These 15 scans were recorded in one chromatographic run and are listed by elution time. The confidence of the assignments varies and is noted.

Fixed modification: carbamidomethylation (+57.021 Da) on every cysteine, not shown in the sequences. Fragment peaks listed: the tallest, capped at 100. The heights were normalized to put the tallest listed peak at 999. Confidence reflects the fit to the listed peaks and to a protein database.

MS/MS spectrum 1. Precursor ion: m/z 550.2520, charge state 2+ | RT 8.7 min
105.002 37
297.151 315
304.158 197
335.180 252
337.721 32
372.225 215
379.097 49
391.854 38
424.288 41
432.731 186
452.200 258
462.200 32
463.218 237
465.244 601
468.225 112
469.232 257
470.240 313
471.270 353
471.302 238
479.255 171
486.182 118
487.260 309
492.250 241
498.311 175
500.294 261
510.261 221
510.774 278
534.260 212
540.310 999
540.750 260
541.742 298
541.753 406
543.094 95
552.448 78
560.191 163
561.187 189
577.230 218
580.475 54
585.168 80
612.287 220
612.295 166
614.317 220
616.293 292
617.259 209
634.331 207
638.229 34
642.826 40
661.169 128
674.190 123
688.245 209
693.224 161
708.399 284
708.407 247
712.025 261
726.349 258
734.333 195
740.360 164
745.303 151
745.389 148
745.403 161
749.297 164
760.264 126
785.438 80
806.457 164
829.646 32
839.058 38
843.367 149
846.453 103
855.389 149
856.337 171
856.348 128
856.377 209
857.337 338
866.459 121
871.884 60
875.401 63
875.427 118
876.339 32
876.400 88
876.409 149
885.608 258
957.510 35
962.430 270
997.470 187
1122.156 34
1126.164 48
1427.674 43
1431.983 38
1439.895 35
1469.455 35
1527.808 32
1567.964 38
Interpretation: HSS[Phospho]PAPAQPK
Est. probability: 85%
Competing matches: HS[Phospho]SPAPAQPK (prob. 10%)
Peak identities (first sequence):
- y5, 540.310
- precursor-NH3^2, 541.742
- y9, 962.430
- y7, 708.407
- y3, 372.225
- y9-H3PO4^2, 432.731
- b8, 856.337
- b5, 560.191
- y8, 875.401
- b5-H3PO4, 462.200

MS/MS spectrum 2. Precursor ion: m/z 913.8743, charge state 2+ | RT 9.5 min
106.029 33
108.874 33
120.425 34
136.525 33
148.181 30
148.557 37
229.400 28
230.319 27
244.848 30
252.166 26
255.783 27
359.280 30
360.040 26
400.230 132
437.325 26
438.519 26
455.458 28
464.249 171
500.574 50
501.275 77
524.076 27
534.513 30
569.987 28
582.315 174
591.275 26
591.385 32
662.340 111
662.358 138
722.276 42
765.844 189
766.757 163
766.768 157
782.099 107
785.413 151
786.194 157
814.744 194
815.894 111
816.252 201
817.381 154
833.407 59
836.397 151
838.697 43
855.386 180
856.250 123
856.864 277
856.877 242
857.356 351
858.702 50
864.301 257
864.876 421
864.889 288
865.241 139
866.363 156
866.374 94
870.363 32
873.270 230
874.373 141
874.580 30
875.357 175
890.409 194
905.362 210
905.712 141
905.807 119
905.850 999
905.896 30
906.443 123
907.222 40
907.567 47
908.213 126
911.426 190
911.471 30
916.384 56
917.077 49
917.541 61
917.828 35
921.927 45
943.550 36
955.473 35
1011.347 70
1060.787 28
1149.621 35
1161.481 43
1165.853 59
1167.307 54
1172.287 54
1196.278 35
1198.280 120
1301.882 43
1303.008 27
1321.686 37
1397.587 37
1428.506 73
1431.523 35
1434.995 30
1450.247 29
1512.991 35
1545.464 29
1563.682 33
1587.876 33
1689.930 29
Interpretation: KRDSDAGSS[Phospho]T[Phospho]PTTSTR
Est. probability: 30%
Competing matches: KRDS[Phospho]DAGSST[Phospho]PTTSTR (prob. 15%); KRDS[Phospho]DAGS[Phospho]STPTTSTR (prob. 15%); KRDS[Phospho]DAGSS[Phospho]TPTTSTR (prob. 15%); something unlisted (prob. 25%)
Peak identities (first sequence):
- precursor-H3PO4^2, 864.876
- precursor-NH3^2, 905.362
- y4, 464.249
- b8, 817.381
- b3, 400.230
- y6, 662.340

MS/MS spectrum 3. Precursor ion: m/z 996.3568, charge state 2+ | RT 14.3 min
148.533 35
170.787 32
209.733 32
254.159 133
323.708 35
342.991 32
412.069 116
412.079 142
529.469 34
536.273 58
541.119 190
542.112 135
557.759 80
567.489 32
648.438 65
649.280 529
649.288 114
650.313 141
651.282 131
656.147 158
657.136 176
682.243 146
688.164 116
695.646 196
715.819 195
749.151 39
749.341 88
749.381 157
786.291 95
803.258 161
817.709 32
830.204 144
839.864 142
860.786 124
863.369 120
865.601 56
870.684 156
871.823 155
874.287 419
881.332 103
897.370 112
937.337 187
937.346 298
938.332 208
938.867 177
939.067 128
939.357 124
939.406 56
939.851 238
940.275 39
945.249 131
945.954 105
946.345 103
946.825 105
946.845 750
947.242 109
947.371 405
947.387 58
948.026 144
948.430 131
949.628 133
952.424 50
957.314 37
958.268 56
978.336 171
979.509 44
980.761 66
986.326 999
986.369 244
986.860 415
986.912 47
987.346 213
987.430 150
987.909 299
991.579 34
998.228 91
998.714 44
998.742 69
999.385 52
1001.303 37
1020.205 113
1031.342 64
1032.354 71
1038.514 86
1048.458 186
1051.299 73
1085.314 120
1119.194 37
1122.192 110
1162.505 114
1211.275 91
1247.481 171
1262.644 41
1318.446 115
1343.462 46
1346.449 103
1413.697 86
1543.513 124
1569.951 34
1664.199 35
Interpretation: ASCAEET[Phospho]DGGVEGEEEDK
Est. probability: 40%
Competing matches: AS[Phospho]CAEETDGGVEGEEEDK (prob. 15%); something unlisted (prob. 45%)
Peak identities (first sequence):
- y5, 649.280
- precursor-H3PO4^2, 947.371
- precursor-H2O^2, 987.346
- y10, 1048.458
- b13, 1343.462
- b9, 1001.303

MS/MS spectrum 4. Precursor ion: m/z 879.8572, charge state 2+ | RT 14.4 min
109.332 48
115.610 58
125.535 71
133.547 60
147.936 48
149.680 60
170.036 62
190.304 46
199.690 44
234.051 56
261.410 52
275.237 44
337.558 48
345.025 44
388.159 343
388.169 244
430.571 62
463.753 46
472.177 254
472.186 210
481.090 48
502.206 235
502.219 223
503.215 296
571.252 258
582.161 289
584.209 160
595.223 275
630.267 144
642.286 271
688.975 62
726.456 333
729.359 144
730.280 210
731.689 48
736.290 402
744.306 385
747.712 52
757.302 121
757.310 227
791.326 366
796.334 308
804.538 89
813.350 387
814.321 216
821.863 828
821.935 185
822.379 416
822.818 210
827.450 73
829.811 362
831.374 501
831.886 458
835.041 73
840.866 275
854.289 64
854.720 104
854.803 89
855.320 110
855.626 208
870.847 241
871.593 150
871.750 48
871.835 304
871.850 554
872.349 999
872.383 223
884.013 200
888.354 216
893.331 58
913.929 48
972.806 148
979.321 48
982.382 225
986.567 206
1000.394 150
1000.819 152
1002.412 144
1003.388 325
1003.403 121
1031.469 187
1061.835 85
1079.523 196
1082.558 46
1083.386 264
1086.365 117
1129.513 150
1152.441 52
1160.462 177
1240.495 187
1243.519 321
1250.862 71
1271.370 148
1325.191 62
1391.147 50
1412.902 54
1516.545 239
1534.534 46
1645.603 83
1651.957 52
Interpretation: LCNNQEENDAVSS[Phospho]AK
Est. probability: 70%
Competing matches: LCNNQEENDAVS[Phospho]SAK (prob. 25%)
Peak identities (first sequence):
- y6, 642.286
- y5, 571.252
- y4, 472.177
- b3, 388.169
- precursor-H2O^2, 870.847
- b4, 502.206
- y7, 757.310
- y9-H2O, 982.382
- y14-H2O^2, 814.321
- b7, 888.354
- y10-H3PO4, 1031.469
- y11-NH3, 1240.495
- y9, 1000.394
- b5, 630.267
- b8, 1002.412
- y14, 1645.603

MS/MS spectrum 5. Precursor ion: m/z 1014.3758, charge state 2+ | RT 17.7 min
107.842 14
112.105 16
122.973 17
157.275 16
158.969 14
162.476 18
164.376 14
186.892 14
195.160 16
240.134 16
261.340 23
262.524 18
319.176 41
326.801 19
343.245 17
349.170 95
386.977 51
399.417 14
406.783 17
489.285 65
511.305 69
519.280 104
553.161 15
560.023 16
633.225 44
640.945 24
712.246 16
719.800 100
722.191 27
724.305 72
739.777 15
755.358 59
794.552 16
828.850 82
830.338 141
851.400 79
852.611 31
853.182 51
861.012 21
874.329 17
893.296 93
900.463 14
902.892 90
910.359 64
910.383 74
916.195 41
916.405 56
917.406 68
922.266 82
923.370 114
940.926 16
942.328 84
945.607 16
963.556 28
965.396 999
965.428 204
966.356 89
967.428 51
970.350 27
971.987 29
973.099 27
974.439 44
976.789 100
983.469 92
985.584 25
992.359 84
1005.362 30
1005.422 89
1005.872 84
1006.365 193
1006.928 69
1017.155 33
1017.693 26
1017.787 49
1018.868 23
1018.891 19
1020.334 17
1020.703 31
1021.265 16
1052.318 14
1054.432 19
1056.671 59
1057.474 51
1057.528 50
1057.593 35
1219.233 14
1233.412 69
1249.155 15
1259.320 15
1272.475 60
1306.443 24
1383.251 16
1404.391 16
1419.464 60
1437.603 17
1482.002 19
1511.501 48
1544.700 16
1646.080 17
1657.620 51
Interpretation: S[Phospho]RVVSDADDS[Phospho]DSDAVSDK
Est. probability: 45%
Competing matches: S[Phospho]RVVSDADDSDS[Phospho]DAVSDK (prob. 35%); SRVVS[Phospho]DADDS[Phospho]DSDAVSDK (prob. 5%); something unlisted (prob. 15%)
Peak identities (first sequence):
- precursor-H3PO4^2, 965.396
- precursor-NH3^2 M+1, 1006.365
- y5, 519.280
- y3, 349.170
- precursor-NH3^2, 1005.872
- b6, 724.305
- y11, 1233.412
- b5-H3PO4, 511.305
- b8, 910.359
- y13, 1419.464
- precursor-H2O^2, 1005.362

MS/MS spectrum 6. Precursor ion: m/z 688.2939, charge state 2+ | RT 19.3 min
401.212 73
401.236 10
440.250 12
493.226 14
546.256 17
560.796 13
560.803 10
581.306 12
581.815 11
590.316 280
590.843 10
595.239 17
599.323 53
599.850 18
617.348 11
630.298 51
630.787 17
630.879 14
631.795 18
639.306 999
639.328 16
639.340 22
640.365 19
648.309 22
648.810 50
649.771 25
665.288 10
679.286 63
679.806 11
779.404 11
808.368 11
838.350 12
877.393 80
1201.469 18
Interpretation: SVAS[Phospho]LNRS[Phospho]PER
Est. probability: 95%
Competing matches: S[Phospho]VASLNRS[Phospho]PER (prob. 5%)
Peak identities (first sequence):
- precursor-H3PO4^2, 639.306
- b8-H3PO4, 877.393
- y3, 401.212
- precursor-H2O^2, 679.286
- b10, 1201.469
- y9-H3PO4^2, 546.256
- y9^2, 595.239
- b5-H3PO4, 440.250
- y6, 838.350
- b7, 808.368

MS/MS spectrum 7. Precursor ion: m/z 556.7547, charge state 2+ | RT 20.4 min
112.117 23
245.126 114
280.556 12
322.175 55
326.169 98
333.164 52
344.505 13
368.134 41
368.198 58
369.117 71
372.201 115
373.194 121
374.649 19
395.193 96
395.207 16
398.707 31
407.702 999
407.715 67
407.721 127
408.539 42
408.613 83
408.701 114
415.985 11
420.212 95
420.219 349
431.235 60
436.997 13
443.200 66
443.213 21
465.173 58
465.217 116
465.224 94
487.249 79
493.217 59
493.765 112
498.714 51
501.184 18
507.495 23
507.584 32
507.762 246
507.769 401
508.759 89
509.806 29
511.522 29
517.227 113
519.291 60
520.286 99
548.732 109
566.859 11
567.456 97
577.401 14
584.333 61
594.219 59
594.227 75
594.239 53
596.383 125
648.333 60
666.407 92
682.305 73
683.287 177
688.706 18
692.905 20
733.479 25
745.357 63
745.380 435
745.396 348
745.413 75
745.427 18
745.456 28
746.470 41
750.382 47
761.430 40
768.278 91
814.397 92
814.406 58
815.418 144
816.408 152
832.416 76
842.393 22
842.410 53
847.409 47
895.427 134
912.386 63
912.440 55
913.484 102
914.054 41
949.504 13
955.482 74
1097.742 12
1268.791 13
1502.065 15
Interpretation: SIS[Phospho]PEVSASR
Est. probability: 85%
Competing matches: S[Phospho]ISPEVSASR (prob. 15%)
Peak identities (first sequence):
- y8-H3PO4^2, 407.702
- y7, 745.380
- y4, 420.219
- precursor-H3PO4^2, 507.762
- y7^2, 373.194
- y2-NH3, 245.126
- int PEV, 326.169
- y8, 912.386
- y5, 519.291
- y6, 648.333
- b5, 594.219
- b4, 465.173
- y8-H3PO4, 814.406

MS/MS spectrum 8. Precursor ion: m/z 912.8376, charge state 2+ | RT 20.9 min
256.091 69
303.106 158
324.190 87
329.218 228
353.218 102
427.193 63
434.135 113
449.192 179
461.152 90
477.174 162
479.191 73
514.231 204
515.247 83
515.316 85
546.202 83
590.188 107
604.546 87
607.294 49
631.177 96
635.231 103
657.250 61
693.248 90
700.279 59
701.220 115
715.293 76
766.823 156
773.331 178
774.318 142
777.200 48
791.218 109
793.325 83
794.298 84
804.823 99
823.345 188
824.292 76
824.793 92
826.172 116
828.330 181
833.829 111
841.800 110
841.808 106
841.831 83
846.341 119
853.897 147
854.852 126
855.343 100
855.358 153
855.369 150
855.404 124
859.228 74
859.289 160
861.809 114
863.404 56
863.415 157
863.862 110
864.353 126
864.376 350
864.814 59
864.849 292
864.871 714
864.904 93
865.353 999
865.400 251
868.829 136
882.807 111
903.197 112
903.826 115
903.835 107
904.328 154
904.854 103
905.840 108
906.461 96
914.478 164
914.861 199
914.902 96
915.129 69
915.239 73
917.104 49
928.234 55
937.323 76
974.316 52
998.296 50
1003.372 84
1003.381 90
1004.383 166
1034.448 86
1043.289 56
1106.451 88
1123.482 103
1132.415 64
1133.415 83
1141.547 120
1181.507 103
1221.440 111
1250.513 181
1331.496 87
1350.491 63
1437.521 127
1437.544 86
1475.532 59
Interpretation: AACSSSEEDDCVSLS[Phospho]K
Est. probability: 90%
Competing matches: AACSSSEEDDCVS[Phospho]LSK (prob. 5%)
Peak identities (first sequence):
- y3-H3PO4, 329.218
- y4, 514.231
- y15-H3PO4^2, 828.330
- y11-H3PO4, 1250.513
- y6, 773.331
- b5, 477.174
- b3, 303.106
- precursor-NH3^2, 904.328
- y14^2, 841.800
- precursor-H3PO4^2, 863.862
- precursor-H2O^2, 903.835
- b7, 693.248
- y8, 1003.381
- y11-NH3, 1331.496
- y9-H3PO4, 1034.448
- y5-H3PO4, 515.316
- b6-H2O, 546.202
- y9 M+1, 1133.415
- b9, 937.323
- y9, 1132.415
- y3, 427.193

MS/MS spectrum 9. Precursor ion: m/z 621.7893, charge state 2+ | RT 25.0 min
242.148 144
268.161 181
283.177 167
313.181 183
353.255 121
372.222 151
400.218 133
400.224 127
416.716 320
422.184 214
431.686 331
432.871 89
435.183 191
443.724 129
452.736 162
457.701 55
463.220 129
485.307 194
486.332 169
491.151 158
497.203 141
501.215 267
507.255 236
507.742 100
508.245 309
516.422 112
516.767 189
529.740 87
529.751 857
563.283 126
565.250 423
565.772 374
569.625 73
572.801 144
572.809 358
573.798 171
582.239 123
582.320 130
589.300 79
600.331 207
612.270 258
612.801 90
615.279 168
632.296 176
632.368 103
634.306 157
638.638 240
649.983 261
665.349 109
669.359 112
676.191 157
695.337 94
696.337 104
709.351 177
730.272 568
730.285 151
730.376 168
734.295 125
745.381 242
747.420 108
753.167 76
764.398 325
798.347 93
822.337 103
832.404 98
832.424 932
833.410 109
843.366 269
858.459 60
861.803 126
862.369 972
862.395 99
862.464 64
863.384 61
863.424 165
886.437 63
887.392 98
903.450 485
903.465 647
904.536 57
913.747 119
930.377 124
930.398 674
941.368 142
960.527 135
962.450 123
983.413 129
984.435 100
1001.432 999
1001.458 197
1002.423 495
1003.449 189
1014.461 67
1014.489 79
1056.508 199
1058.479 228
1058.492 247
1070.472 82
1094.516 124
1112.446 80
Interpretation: LQASLS[Phospho]SSDVR
Est. probability: 60%
Competing matches: LQASLSSS[Phospho]DVR (prob. 30%); LQASLSS[Phospho]SDVR (prob. 10%)
Peak identities (first sequence):
- y9, 1001.432
- y8-H3PO4, 832.424
- y8, 930.398
- y6, 730.272
- y9-H3PO4, 903.450
- y10^2, 565.250
- y8-H3PO4^2, 416.716
- y7, 843.366
- y9^2, 501.215
- y7-H3PO4, 745.381
- y7^2, 422.184
- b3, 313.181
- y6-H3PO4, 632.296
- a4, 372.222
- b2, 242.148
- precursor-H3PO4^2, 572.801
- b4, 400.218
- b6-H3PO4, 582.320
- y9-H2O, 983.413
- y5, 563.283
- b7-H3PO4, 669.359
- y10-NH3, 1112.446

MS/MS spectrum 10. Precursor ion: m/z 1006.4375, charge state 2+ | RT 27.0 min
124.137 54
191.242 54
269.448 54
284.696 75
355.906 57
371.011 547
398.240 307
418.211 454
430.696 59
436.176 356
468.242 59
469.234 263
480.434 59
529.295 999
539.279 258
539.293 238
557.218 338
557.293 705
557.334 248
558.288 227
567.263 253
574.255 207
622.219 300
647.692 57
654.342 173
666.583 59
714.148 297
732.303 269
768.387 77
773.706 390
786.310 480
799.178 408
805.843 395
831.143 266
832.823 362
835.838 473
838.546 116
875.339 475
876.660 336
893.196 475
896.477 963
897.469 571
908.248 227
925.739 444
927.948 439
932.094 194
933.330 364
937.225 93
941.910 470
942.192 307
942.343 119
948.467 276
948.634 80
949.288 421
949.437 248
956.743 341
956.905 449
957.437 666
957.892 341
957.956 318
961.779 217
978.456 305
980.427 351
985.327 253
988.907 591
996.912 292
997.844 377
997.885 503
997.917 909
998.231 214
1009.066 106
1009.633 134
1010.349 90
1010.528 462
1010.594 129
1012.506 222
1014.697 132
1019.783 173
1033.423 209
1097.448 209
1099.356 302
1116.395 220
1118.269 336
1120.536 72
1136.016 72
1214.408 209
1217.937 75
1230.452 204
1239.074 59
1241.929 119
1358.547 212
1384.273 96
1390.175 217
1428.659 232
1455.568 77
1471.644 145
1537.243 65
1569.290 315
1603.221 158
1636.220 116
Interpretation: LLDTNPEINQSDS[Phospho]QDSR
Est. probability: 55%
Competing matches: LLDTNPEINQSDSQDS[Phospho]R (prob. 30%); something unlisted (prob. 15%)
Peak identities (first sequence):
- a5, 529.295
- b8, 896.477
- precursor-NH3^2, 997.917
- b5, 557.293
- precursor-H3PO4^2, 957.437
- y14^2, 835.838
- b9, 1010.528
- y9-NH3, 1099.356
- b5-H2O, 539.279
- y8-NH3, 985.327
- y9, 1116.395
- y11, 1358.547
- y5-H3PO4, 574.255
- b6, 654.342
- y13-H3PO4, 1471.644
- y12, 1455.568

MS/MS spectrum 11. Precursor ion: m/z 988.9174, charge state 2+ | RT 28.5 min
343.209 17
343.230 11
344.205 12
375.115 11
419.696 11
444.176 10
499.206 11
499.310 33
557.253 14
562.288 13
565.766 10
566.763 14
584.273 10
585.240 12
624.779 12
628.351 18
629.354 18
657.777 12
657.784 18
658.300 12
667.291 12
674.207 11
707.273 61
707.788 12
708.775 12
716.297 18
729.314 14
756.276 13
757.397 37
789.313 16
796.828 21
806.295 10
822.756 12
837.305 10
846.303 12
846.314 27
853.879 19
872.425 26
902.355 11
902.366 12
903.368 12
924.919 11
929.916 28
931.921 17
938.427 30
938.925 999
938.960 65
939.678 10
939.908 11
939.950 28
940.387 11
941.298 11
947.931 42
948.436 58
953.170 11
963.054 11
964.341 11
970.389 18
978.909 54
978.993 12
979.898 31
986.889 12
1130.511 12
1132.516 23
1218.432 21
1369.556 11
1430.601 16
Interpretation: IRGMSNCSMT[Phospho]PMTSAPR
Est. probability: 35%
Competing matches: IRGMSNCS[Phospho]MTPMTSAPR (prob. 10%); IRGMS[Phospho]NCSMTPMTSAPR (prob. 5%); something unlisted (prob. 50%)
Peak identities (first sequence):
- precursor-H2O^2, 979.898
- b10, 1218.432
- y3, 343.209
- y8, 940.387
- precursor-H3PO4^2, 939.908

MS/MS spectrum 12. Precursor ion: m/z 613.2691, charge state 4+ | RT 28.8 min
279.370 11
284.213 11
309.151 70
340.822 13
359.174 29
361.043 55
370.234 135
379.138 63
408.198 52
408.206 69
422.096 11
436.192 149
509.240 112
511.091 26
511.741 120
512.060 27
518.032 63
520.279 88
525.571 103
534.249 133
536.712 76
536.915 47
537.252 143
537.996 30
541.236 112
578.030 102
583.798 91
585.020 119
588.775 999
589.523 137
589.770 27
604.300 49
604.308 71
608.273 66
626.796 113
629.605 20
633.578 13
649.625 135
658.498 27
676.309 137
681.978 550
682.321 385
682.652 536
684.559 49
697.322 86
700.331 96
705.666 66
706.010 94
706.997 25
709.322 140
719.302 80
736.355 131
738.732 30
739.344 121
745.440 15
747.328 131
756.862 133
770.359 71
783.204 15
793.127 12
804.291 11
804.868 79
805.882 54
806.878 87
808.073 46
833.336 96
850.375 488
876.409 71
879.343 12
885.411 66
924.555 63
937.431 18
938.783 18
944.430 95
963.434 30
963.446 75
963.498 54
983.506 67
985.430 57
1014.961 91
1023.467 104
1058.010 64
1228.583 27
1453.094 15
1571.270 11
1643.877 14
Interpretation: AS[Phospho]PAPGSGHPEGPGAHLDMNSLDR
Est. probability: 80%
Competing matches: ASPAPGS[Phospho]GHPEGPGAHLDMNSLDR (prob. 10%)
Peak identities (first sequence):
- precursor-H3PO4^4, 588.775
- y20^3, 681.978
- y7, 850.375
- int PGSGH, 436.192
- y19^3, 649.625
- y14-H2O^2, 747.328
- b15-H3PO4^2, 626.796
- y7-NH3, 833.336
- y15^2, 804.868
- y8, 963.446
- y5, 604.308
- b4-H3PO4, 309.151
- y21^3, 705.666
- y15^3, 536.915
- y6-H2O^2, 359.174
- y11, 1228.583

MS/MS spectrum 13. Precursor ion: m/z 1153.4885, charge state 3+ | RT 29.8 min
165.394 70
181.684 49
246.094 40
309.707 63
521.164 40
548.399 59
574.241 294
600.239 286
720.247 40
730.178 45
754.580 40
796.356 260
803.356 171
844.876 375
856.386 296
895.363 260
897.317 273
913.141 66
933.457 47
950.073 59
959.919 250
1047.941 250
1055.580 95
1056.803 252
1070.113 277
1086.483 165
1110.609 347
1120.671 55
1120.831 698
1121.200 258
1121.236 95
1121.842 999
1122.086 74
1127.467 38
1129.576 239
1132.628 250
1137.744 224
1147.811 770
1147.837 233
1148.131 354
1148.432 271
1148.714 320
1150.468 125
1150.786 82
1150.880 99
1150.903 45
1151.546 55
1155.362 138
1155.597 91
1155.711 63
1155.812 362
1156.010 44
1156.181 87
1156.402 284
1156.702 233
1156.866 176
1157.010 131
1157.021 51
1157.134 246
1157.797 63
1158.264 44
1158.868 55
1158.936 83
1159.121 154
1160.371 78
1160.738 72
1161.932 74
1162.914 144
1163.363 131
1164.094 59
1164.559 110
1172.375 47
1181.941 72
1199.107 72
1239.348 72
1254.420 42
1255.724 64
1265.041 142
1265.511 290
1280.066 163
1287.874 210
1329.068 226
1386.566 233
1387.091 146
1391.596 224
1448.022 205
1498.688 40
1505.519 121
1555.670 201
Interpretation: DELTDLDQSNVTEET[Phospho]PEGEEHHPVADTENK
Est. probability: 25%
Competing matches: DELTDLDQS[Phospho]NVTEETPEGEEHHPVADTENK (prob. 20%); DELTDLDQSNVT[Phospho]EETPEGEEHHPVADTENK (prob. 10%); something unlisted (prob. 45%)
Peak identities (first sequence):
- precursor-NH3^3, 1147.811
- precursor-H3PO4^3, 1120.831
- y15^2, 844.876
- b5, 574.241
- y14^2, 796.356
- y24^2, 1386.566
- y23^2, 1329.068
- b24^2, 1391.596
- y23-H3PO4^2, 1280.066
- y22^2, 1265.041

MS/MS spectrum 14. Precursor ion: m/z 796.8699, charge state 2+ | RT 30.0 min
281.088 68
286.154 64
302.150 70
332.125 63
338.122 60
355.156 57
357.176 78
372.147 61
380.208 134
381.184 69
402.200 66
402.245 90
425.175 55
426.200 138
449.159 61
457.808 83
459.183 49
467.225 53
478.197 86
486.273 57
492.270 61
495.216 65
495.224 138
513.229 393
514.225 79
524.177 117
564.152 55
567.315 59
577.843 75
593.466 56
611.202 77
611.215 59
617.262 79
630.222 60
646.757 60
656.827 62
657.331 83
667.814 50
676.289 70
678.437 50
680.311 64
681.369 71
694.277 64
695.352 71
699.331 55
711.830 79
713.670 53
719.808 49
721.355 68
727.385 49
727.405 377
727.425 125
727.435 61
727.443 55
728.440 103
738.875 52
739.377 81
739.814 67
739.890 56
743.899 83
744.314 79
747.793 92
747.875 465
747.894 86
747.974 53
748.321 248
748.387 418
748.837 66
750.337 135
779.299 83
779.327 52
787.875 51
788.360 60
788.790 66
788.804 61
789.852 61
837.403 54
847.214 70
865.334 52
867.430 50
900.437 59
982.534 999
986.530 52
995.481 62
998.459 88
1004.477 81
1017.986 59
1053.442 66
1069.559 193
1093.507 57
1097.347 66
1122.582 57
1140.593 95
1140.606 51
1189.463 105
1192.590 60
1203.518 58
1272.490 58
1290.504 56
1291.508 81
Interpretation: S[Phospho]LGDASPSAPEVVGAR
Est. probability: 90%
Peak identities:
- y10, 982.534
- precursor-H3PO4^2, 747.875
- b6-H3PO4, 513.229
- y7, 727.405
- y11, 1069.559
- b5-H3PO4, 426.200
- b5, 524.177
- y4, 402.245
- y14^2 M+1, 657.331
- int LGDA, 357.176
- b6, 611.202
- b2, 281.088
- y3-NH3, 286.154
- y14^2, 656.827
- precursor-NH3^2, 788.360
- b13-H3PO4, 1192.590
- b4-H3PO4, 355.156
- b12-H3PO4, 1093.507
- y12-H2O, 1122.582
- y12, 1140.606
- precursor-H2O^2, 787.875

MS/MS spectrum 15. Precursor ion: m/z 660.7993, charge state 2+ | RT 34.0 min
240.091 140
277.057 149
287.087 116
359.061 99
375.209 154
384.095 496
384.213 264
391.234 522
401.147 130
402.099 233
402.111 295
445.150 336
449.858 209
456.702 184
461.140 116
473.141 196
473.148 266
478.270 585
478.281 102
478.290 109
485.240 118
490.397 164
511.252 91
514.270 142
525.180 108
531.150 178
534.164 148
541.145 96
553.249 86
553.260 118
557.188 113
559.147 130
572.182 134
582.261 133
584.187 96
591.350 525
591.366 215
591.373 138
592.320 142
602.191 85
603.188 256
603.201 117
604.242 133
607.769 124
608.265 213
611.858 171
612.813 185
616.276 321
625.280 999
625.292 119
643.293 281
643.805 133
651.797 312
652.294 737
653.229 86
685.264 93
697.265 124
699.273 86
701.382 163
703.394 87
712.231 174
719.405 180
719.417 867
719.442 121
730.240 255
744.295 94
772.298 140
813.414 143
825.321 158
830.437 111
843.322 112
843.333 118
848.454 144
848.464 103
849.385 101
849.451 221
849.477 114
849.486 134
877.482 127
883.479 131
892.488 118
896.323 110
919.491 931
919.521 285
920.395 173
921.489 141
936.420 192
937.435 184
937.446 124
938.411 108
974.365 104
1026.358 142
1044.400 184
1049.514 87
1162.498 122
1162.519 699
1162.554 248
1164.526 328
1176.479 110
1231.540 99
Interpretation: ASY[Phospho]AEQLSMLK
Est. probability: 99%
Peak identities:
- y10^2, 625.280
- y8, 919.491
- y6, 719.417
- precursor-NH3^2, 652.294
- y9, 1162.519
- y4, 478.270
- y5, 591.350
- y3, 391.234
- b3-H2O, 384.095
- a4, 445.150
- y10-H2O^2, 616.276
- precursor-H2O^2, 651.797
- b3, 402.111
- b6, 730.240
- b4, 473.141
- int SY[Phospho]AE, 531.150
- b6-H2O, 712.231
- b7-H2O, 825.321
- y7, 848.454
- b7, 843.333
- y7-H2O, 830.437
- y10-H2O, 1231.540
- b5, 602.191

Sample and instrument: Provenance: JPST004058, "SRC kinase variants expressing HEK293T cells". This one is from Homo sapiens. The sample: strain: HEK293T; material: cell lysate; extract: TiO2 phosphopeptide enrichment. The digesting enzyme was trypsin.